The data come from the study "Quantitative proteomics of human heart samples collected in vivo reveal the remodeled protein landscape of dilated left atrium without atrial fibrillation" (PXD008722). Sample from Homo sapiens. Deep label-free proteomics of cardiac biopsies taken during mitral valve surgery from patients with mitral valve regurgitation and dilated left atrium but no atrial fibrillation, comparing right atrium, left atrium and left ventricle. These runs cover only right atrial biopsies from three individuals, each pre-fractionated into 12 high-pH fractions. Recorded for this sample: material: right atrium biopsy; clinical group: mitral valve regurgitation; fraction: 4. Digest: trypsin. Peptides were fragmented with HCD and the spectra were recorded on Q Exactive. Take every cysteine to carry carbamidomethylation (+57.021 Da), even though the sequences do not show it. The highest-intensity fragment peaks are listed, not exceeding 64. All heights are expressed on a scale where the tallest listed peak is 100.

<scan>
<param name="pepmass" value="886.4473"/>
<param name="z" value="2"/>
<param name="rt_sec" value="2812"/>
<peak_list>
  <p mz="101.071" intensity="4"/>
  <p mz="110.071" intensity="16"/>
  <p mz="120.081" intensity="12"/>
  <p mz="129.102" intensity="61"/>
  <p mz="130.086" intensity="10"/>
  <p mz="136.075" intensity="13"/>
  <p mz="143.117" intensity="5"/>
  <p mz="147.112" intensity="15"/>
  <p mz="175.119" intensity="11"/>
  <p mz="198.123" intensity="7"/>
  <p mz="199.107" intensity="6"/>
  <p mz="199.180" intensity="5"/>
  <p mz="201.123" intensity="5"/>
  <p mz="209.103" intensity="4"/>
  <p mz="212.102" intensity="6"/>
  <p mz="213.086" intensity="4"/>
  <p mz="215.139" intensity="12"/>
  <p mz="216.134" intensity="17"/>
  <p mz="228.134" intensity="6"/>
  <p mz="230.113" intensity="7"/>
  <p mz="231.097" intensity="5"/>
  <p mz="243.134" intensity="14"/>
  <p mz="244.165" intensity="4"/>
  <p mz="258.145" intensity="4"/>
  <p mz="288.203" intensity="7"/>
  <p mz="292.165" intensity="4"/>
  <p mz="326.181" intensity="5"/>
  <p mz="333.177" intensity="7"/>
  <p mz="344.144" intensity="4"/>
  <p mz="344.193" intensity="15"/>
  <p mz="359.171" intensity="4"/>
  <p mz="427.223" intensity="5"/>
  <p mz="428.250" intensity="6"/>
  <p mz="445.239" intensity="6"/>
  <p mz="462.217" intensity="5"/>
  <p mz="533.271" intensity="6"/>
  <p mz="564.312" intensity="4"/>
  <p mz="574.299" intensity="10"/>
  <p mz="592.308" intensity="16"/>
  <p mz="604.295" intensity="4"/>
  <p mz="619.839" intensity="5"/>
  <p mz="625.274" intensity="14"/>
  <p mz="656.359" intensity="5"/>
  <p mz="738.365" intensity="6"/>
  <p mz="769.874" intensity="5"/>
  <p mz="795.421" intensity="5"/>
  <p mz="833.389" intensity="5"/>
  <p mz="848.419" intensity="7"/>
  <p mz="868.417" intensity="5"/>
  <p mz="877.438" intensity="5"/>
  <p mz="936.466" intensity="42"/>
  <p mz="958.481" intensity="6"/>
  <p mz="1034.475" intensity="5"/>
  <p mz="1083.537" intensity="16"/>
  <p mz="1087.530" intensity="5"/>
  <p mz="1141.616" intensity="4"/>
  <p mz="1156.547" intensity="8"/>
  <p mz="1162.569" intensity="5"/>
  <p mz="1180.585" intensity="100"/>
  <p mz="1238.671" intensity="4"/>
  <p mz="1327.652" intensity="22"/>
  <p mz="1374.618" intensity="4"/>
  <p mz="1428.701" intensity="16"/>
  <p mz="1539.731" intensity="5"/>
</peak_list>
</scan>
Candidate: SKQTFPFPTIYEGEK
Estimated confidence: very strong
Mods: none; Error: -1.6 ppm; Intensity explained: 71%; Bonds covered: 10 of 14; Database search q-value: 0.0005; From protein: Small membrane A-kinase anchor protein (C2orf88, Q9BSF0); Taxon: Homo sapiens; Order not shown by the fragments: S1-K2, P8-T9, I10-Y11, G13-E14
Assignments:
147.11,y1 +K
333.18,y3 +GE
462.22,y4 +E
738.37,y6 +IY
936.47,y8 +PT
1083.54,y9 +F
1180.59,y10 +P
1327.65,y11 +F
1428.70,y12 +T
216.13,b2 +SK
344.19,b3 +Q
445.24,b4 +T
592.31,b5 +F
129.10,y1-18
130.09,y1-17
258.15,y2-18
533.27,y9-18^2
1162.57,y10-18
1539.73,y13-17
769.87,y13-18^2
198.12,b2-18
199.11,b2-17
326.18,b3-18
574.30,b5-18
564.31,a5
877.44,precursor-18^2
212.10,int. QT-18
215.14,int. TI
230.11,int. QT
604.30,int. PTIYE
101.07,Imm-Q
120.08,Imm-F
136.08,Imm-Y